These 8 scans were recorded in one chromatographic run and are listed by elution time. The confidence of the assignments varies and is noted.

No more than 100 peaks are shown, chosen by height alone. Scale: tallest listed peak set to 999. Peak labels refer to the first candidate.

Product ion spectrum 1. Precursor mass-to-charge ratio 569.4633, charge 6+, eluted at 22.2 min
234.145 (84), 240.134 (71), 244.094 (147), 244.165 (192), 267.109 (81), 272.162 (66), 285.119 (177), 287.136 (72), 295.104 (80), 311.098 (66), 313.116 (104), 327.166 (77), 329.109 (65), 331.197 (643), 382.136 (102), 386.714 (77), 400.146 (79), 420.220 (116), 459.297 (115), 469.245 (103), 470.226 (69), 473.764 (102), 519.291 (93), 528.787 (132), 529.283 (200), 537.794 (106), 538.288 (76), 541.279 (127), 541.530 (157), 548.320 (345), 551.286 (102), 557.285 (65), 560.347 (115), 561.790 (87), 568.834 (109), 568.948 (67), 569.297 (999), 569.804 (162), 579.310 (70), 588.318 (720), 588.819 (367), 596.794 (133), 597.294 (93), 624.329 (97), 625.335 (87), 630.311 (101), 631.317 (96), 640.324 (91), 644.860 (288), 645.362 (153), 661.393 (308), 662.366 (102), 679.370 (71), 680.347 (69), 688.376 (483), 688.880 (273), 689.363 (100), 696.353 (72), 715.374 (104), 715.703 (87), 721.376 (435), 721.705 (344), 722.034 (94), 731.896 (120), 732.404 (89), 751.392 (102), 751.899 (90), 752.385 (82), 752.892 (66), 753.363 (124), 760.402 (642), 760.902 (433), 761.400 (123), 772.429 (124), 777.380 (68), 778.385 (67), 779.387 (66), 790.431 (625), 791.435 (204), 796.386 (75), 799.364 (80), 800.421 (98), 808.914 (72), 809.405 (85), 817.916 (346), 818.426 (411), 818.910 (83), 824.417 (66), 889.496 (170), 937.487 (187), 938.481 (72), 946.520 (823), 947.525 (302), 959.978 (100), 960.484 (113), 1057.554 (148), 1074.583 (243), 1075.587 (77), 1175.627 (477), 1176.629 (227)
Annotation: none made
Sequence: no peptide assigned

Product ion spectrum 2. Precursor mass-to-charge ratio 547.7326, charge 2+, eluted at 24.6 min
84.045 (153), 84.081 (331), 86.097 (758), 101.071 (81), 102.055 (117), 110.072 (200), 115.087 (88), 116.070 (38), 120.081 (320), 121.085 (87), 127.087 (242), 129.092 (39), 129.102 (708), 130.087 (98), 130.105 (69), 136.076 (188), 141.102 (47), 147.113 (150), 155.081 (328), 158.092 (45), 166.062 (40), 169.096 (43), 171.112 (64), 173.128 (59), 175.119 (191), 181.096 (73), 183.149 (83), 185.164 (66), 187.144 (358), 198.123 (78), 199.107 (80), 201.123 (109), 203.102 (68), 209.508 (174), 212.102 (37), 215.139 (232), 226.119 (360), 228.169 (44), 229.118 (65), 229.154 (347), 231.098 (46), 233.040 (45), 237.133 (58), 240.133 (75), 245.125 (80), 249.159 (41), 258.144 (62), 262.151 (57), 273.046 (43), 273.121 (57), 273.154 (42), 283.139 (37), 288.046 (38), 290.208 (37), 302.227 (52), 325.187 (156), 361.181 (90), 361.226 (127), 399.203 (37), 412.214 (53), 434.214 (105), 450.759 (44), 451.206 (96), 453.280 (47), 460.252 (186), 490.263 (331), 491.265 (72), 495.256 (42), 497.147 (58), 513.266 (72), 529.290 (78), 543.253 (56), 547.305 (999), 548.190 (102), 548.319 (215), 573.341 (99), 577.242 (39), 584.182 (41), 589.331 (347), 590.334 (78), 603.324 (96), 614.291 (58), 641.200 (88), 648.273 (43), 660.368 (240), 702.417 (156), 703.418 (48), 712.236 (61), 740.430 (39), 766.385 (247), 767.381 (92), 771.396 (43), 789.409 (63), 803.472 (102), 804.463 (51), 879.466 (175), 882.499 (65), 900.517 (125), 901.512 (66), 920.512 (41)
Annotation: none made
Sequence: no peptide assigned
Several fragments fit a peptide of similar m/z: KVPQVSTPTLVEVSR (3+), giving 175.119 [y1], 228.169 [b2], 262.151 [y2], 453.280 [b4], 490.263 [y4], 589.331 [y5], 702.417 [y6], 740.430 [b7], 900.517 [y8]

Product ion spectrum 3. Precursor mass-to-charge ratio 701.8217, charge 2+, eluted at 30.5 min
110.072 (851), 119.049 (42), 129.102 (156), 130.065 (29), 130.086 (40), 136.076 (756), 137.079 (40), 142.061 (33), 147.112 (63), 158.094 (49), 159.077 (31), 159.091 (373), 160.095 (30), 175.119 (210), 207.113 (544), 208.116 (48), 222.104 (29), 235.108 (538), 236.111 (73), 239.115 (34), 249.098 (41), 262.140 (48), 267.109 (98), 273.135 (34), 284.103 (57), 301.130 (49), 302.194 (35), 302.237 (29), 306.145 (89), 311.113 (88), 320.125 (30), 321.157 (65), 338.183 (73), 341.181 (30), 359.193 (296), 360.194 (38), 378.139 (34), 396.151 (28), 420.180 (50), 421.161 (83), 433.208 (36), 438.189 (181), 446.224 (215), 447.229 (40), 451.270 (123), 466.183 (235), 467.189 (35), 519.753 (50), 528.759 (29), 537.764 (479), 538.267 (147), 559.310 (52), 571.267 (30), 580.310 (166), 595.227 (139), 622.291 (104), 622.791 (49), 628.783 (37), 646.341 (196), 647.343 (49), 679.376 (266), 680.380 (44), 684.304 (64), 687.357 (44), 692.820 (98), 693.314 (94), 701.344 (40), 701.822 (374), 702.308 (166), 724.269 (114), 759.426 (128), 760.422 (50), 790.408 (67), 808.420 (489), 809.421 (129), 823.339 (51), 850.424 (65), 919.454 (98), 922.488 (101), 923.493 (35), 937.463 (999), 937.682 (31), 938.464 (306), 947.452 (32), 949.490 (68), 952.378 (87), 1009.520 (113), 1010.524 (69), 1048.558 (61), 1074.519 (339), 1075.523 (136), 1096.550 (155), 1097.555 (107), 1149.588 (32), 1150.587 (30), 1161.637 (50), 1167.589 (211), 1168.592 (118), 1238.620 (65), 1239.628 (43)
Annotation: none made
Sequence: not identified
Several fragments fit a peptide of similar m/z: YAASSYLSLSPDK (2+), giving 147.112 [y1], 235.108 [b2], 262.140 [y2], 306.145 [b3], 359.193 [y3], 446.224 [y4], 559.310 [y5], 646.341 [y6], 759.426 [y7], 922.488 [y8], 1009.520 [y9], 1096.550 [y10], 1167.589 [y11], 1238.620 [y12]

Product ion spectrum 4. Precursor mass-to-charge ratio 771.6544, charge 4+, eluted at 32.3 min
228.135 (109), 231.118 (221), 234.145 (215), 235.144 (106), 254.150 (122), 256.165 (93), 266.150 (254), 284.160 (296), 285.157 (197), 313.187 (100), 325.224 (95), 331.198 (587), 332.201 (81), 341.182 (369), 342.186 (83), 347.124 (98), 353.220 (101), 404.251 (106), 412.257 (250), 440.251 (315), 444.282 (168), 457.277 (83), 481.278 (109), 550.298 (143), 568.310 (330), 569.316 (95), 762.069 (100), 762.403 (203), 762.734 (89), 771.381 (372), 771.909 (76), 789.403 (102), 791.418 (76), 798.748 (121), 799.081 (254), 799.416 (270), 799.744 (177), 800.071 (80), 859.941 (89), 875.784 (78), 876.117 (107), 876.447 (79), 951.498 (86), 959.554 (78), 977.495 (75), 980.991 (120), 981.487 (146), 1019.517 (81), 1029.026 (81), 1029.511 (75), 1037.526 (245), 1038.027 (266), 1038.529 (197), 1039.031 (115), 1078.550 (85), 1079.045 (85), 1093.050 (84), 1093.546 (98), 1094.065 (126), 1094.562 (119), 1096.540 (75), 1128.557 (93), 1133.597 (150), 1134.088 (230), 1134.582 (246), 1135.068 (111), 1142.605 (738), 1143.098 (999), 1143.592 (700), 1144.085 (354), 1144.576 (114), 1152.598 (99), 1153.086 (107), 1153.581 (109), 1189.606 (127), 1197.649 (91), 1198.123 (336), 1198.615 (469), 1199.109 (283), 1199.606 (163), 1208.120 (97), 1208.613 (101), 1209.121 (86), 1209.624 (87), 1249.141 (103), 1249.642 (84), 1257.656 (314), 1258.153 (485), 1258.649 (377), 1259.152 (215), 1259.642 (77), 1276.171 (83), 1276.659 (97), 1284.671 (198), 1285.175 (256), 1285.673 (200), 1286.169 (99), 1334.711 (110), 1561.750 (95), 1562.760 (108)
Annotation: none made
Sequence: none found

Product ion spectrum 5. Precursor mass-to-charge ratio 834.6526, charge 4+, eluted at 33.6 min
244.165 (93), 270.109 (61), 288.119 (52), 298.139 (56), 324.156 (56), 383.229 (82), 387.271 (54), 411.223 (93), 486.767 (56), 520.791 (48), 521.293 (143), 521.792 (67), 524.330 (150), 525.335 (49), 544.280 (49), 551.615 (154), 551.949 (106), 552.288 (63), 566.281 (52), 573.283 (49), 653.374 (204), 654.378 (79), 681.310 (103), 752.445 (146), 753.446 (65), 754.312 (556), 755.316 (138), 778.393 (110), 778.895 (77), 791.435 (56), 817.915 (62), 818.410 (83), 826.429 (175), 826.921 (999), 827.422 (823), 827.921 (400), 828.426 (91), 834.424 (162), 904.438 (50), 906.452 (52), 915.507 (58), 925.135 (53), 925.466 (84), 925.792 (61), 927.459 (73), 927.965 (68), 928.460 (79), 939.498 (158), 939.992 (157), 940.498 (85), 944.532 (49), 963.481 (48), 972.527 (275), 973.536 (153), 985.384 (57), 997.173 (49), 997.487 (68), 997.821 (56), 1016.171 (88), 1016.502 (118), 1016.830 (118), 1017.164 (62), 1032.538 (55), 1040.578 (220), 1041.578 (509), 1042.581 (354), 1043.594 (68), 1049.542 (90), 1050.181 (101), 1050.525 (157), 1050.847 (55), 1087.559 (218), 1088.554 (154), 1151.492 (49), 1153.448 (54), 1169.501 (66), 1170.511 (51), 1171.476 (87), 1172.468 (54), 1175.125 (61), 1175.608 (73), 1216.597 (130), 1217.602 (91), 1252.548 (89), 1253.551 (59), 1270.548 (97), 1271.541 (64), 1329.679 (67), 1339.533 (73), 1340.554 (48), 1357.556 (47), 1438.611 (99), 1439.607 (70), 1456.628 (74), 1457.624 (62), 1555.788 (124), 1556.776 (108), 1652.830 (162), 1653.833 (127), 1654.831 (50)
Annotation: none made
Sequence: unknown

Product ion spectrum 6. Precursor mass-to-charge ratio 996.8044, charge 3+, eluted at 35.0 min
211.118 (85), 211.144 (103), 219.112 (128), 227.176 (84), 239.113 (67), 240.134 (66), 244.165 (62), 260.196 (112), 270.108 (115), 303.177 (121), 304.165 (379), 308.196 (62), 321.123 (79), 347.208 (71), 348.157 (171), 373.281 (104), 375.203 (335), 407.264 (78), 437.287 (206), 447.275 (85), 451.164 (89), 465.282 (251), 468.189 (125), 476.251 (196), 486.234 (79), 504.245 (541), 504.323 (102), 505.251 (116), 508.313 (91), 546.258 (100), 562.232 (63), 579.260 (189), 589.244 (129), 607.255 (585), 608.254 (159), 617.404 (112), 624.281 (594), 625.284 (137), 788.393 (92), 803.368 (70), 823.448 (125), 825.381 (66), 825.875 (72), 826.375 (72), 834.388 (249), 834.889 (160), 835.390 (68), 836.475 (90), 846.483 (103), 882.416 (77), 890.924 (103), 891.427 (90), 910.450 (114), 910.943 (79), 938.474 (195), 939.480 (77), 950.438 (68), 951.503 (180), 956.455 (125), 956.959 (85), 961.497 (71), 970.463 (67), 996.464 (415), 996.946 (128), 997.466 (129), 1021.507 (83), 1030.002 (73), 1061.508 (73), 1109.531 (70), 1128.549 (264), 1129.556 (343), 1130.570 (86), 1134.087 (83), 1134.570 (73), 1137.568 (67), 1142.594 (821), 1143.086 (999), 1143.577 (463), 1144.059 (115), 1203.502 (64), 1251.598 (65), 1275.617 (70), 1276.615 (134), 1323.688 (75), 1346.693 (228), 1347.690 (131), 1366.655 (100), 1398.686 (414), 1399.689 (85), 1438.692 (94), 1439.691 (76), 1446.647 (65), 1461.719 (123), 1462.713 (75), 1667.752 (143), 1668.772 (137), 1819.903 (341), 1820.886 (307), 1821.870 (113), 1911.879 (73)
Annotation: none made
Sequence: unknown

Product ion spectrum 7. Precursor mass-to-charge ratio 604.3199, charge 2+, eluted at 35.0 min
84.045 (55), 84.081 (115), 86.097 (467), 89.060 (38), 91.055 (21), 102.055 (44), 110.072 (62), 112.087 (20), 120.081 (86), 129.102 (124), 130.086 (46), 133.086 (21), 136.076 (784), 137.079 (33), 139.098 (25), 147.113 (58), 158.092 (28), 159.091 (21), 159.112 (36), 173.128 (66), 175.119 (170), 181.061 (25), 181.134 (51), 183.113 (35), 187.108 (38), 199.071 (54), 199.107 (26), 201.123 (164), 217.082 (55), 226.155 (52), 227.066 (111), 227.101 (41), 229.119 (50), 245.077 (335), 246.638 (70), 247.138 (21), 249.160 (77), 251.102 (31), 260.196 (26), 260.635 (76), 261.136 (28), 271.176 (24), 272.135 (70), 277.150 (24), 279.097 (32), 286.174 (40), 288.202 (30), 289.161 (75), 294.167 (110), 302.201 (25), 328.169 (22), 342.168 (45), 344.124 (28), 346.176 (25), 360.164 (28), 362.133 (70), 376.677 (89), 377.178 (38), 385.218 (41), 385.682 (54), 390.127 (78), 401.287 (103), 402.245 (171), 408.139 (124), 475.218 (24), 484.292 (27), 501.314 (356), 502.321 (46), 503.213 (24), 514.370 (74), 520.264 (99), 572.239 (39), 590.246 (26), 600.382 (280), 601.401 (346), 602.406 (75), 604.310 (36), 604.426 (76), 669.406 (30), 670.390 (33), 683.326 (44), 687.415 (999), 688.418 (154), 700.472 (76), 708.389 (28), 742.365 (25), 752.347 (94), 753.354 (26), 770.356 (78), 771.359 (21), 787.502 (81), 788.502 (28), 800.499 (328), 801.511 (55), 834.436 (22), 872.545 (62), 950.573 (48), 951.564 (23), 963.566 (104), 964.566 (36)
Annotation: none made
Sequence: no confident match

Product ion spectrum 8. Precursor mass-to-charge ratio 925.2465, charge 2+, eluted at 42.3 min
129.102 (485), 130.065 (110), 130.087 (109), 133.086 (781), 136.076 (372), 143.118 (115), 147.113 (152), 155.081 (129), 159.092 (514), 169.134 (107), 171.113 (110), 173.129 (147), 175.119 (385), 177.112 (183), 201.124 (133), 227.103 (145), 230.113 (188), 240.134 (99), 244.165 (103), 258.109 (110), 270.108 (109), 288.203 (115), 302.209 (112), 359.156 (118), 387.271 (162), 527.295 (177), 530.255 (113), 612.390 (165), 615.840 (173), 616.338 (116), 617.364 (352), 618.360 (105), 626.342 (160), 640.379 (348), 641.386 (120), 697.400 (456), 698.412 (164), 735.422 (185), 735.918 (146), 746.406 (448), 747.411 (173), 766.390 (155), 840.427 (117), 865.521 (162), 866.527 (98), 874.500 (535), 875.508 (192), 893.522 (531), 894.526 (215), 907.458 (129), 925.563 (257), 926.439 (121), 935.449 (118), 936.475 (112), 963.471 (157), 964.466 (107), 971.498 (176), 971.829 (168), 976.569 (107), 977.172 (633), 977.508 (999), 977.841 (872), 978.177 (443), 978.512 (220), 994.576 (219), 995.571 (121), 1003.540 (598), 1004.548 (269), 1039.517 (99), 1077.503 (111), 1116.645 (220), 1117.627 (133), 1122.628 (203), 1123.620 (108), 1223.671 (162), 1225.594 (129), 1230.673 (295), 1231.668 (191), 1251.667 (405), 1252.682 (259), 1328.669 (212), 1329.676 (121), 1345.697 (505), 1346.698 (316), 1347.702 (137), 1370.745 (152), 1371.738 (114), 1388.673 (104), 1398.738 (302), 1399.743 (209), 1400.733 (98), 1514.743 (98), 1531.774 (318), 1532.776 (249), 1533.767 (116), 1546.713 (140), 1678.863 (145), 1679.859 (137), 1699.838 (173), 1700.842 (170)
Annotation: none made
Sequence: unassigned

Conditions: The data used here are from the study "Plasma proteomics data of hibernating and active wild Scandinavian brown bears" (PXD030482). Derived from Ursus arctos arctos. Conditions of this sample: material: blood plasma (EDTA); extract: 50K MWCO filter permeate. enzyme=trypsin. Precursors were fragmented using HCD; instrument: Q Exactive HF.